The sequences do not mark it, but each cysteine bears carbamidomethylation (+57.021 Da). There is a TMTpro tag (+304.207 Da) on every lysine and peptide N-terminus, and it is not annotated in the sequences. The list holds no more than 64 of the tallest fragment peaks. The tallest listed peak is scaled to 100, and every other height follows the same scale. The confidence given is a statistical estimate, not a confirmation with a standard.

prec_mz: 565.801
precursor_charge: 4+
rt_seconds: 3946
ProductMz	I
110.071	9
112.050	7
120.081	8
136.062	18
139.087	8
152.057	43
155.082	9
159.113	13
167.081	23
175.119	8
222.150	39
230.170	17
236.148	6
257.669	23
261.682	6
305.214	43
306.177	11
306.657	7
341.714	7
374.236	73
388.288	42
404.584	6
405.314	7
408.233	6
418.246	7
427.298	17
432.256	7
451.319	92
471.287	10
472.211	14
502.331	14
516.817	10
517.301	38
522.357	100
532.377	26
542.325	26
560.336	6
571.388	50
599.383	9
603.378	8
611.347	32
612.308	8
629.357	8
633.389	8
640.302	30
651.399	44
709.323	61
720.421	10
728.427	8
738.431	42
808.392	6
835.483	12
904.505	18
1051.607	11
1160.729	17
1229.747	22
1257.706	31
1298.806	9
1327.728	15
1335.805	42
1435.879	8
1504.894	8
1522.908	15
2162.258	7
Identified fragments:
451.319  y1 +K
522.357  y2 +A
261.682  y2++
651.399  y3 +E
738.431  y4 +S
835.483  y5 +P
418.246  y5++
472.211  b1 +S(ph)
640.302  b3 +PA
633.389  y3-H2O
720.421  y4-H2O
904.505  y6-H3PO4
1435.879  y8-H3PO4
1522.908  y9-H3PO4
471.287  b2-H3PO4
542.325  b3-H3PO4
629.357  b4-H3PO4
709.323  b4-H2O
728.427  b5-H3PO4
808.392  b5-H2O
1160.729  b6-H3PO4
1327.728  b7-H3PO4
612.308  a3
532.377  int. VK
305.214  intact tag
Call: S(ph)PASVKS(ph)PSEAK (prob. 99%)
Molecular formula: C74[13C]21H163N17[15N]6O34P2
Theoretical neutral mass: 2259.1735 Da
Bonds covered: 7 of 11
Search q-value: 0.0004
From protein: Neurofilament heavy polypeptide (Nefh, P16884)
Neutral mass: 2259.175 Da
Order not shown by the fragments: P2-A3, S4-S7

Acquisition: The sample was obtained from Rattus norvegicus. Sample conditions: material: hippocampus; time: young adult (8 weeks old at start); extract: phosphopeptide enrichment; tmt mix: ethanol gavage and water gavage rats; fraction: 10. Digestion: trypsin. Spectra were acquired on Q Exactive HF.